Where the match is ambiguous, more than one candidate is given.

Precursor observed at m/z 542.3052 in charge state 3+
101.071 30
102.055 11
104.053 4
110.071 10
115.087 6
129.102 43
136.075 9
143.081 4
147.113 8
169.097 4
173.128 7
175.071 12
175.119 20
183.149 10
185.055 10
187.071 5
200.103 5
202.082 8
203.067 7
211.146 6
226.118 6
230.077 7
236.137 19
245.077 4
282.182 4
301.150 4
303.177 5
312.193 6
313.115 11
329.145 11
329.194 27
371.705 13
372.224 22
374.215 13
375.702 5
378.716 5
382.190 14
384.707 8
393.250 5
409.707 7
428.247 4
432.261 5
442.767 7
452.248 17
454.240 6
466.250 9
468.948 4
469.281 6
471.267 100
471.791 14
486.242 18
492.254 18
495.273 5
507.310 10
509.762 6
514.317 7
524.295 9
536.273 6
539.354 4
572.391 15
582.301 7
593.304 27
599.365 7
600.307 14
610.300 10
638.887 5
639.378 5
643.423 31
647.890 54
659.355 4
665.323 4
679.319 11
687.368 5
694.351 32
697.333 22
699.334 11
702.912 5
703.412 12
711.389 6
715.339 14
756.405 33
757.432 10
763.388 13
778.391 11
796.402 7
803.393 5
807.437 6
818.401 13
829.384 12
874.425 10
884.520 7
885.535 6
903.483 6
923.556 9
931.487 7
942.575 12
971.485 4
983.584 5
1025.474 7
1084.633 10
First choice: DSQPLTVKPSSLPQK (0.99)
Elemental formula: C71H121N19O24
Precursor mass error: +6.5 ppm
Intensity explained: 23%
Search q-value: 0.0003
Organism: Akkermansia muciniphila
Residues the ladder does not order: D1-S2, P9-L12, P13-Q14
Peak assignments: {"imm. Q": 101.071, "y1-H2O+": 129.102, "y1+": 147.113, "a2+": 175.071, "b2-H2O+": 185.055, "b2+": 203.067, "b3-H2O+": 313.115, "y3+": 372.224, "y7++": 378.716, "y12+++": 432.261, "y8++": 442.767, "y11++": 599.365, "y12-H2O++": 638.887, "y12-NH3++": 639.378, "y12++": 647.890, "y13-H2O++": 702.912, "y13-NH3++": 703.412, "y8+": 884.520, "y9+": 983.584, "y10+": 1084.633}
Probably mixed in: IMHLDSVNDEPAQR (3+, m/z 542.26): y1+ 175.119, y2+ 303.177, y3+ 374.215, b3+ 382.190, y4+ 471.267, b4+ 495.273, y5+ 600.307, b5+ 610.300, b6+ 697.333, y6+ 715.339, b7+ 796.402, y7+ 829.384, b9+ 1025.474

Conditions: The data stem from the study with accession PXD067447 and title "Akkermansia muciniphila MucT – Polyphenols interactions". The specimen is from Akkermansia muciniphila ATCC BAA-835. The sample: strain: MucT (ATCC BAA-835); material: cells; medium: basal medium; treatment: vehicle control; time: 12 h. Protease for the digest: trypsin. For these measurements the instrument was Orbitrap Exploris 480 and fragmentation was done by HCD.